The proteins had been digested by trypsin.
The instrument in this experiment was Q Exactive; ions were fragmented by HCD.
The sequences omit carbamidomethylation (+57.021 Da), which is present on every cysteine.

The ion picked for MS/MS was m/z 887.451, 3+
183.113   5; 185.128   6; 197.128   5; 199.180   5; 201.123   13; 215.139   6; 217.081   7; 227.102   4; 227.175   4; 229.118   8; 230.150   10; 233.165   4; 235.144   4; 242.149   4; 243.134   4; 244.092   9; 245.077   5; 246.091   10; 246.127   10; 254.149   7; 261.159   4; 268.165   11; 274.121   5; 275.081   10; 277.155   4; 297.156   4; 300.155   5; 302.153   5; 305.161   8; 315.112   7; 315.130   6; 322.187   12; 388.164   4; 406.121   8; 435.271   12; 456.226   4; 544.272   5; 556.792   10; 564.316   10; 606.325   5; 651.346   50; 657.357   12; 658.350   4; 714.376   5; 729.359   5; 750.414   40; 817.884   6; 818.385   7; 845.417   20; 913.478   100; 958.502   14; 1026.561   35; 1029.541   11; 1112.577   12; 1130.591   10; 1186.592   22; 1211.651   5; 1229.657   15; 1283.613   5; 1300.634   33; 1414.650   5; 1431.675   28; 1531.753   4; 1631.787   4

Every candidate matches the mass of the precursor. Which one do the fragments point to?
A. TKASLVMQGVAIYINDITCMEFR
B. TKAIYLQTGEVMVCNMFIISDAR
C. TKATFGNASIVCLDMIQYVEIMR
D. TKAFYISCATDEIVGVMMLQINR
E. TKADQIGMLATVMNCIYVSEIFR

Pick E, TKADQIGMLATVMNCIYVSEIFR. Tally of matched b and y ions: 2 for A, 1 for B, 2 for C, 2 for D and 21 for E.

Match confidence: 0.99
Fragment annotation: 322.19 y2, 435.27 y3, 564.32 y4, 651.35 y5, 750.41 y6, 913.48 y7, 1026.56 y8, 1186.59 y9, 1300.63 y10, 1431.68 y11, 1631.79 y13, 230.15 b2, 544.27 b5, 657.36 b6, 714.38 b7, 845.42 b8, 958.50 b9, 1029.54 b10, 1130.59 b11, 1229.66 b12, 817.88 b15^2, 305.16 y2-NH3, 1283.61 y10-NH3, 1414.65 y11-NH3, 1112.58 b11-H2O, 556.79 b11-H2O^2, 1211.65 b12-H2O, 606.33 b12-H2O^2, 729.36 b14-NH3^2, 183.11 internal TV-H2O, 185.13 internal LA, 201.12 internal TV, 215.14 internal EI-CO, 217.08 internal SE, 233.17 internal IF-CO, 242.15 internal QI, 243.13 internal EI, 244.09 internal DQ, 246.09 internal MN, 246.13 internal CI-CO, 261.16 internal IF, 274.12 internal CI, 275.08 internal NC, 277.16 internal IY, 302.15 internal IGM, 315.13 internal ADQ, 388.16 internal NCI, 406.12 internal MNC, 818.39 b15^2 M+1